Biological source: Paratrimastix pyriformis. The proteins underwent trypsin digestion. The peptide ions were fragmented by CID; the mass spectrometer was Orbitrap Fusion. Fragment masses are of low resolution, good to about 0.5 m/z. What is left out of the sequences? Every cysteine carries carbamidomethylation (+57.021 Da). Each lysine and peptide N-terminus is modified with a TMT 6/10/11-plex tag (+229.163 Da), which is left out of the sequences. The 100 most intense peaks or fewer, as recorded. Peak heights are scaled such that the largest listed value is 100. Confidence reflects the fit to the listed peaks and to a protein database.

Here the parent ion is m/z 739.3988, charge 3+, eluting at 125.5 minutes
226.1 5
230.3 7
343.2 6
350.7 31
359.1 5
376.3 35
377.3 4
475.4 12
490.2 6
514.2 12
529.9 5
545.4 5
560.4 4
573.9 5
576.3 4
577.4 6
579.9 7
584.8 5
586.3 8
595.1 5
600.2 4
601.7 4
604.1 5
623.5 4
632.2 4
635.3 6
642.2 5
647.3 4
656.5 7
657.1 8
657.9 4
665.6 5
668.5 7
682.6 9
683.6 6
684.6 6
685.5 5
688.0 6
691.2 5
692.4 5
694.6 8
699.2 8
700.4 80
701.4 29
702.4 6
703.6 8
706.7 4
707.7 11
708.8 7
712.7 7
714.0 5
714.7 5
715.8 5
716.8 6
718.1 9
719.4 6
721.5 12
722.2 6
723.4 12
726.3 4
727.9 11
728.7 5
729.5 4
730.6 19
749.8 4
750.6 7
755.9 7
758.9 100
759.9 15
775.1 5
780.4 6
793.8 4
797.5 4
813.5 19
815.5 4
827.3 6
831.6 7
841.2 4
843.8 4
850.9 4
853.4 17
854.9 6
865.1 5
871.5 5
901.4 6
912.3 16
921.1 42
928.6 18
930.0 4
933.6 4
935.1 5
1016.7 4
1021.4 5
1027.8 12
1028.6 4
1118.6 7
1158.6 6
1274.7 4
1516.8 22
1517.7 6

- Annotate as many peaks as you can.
  376.3 y1 +K; 475.4 y2 +V; 700.4 y4 +PQ; 350.7 y4^2+; 813.5 b6; 928.6 b7 +D; 1027.8 b8 +V; 514.2 b8^2+; 1158.6 b9 +M; 579.9 b9^2+; 1516.8 b12 +DNE; 758.9 b12^2+; 871.5 b14^2+ +PQ; 921.1 b15^2+ +V; 682.6 y4-H2O; 586.3 b3 or y8-H2O^2+; 377.3 y1 iso1; 701.4 y4 iso1; 1028.6 b8 iso1; 1517.7 b12 iso1

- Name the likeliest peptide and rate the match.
  GIWAGVDVMDNEPQVK 99%